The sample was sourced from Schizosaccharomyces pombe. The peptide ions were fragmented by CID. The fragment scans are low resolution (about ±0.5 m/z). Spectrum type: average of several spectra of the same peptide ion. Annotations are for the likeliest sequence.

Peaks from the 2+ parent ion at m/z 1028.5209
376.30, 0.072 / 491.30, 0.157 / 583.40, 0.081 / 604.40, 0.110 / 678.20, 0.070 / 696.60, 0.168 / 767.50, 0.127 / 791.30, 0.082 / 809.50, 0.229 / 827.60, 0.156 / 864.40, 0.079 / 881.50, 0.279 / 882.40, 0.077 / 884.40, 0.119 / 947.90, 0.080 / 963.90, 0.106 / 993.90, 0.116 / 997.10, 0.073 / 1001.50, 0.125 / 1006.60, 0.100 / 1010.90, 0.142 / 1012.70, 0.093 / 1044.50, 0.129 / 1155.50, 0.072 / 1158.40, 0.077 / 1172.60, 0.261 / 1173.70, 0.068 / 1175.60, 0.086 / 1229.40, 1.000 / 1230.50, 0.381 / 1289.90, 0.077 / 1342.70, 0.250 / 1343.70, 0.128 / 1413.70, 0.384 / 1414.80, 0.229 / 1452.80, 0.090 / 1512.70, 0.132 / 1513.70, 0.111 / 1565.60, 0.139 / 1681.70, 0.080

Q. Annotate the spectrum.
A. [(376.30, "y3 +SNR"), (491.30, "y4 +D"), (604.40, "y5 +L"), (767.50, "y6 +Y"), (881.50, "y7 +N"), (1044.50, "y8 +Y"), (1172.60, "y9 +Q"), (1229.40, "y10 +G"), (1342.70, "y11 +L"), (1413.70, "y12 +A"), (1512.70, "y13 +V"), (827.60, "b8"), (1012.70, "b10 +GQ"), (1175.60, "b11 +Y"), (1289.90, "b12 +N"), (1452.80, "b13 +Y"), (864.40, "y7-NH3"), (1155.50, "y9-NH3"), (696.60, "b7-H2O"), (809.50, "b8-H2O"), (882.40, "y7 isotope"), (1173.70, "y9 isotope"), (1230.50, "y10 isotope"), (1343.70, "y11 isotope"), (1414.80, "y12 isotope"), (1513.70, "y13 isotope")]

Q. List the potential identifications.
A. LSETIVALGQYNYLDSNR
Certainty: very strong, 99%
Other contenders: none in contention

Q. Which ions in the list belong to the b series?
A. b8, b10, b11, b12 and b13.

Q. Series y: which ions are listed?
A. y3, y4, y5, y6, y7, y8, y9, y10, y11, y12 and y13.

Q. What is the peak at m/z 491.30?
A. m/z 491.30 is due to y4, that is, the last 4 residues (DSNR), charge 1+.

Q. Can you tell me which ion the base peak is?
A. m/z 1229.40 is due to y10, that is, the last 10 residues (GQYNYLDSNR), charge 1+.